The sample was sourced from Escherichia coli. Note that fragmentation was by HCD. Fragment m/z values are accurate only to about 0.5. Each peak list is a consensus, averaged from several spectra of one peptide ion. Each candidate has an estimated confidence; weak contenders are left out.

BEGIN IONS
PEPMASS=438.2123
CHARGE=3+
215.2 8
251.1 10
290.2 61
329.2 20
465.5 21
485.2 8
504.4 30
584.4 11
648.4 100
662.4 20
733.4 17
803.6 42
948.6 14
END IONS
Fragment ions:
ion	m/z
y4	504.4
y7 +ANN	803.6
b2 +YS	251.1
Sequence: YSDGSANNL(+6)THK
Certainty: highly likely
Modifications: a heavy SILAC label on L9
Chemical formula: C48[13C]6H83N17O21
Monoisotopic mass: 1311.6151 Da
Explained intensity: 23%
Bond coverage: 3 of 11
Protein match: Ribonucleoside-diphosphate reductase 1 subunit alpha (nrdA, P00452)
Residues: 531-542
Species: Escherichia coli
Stretches of unproven order: Y1-S2, D3-S5, A6-N8, L9-K12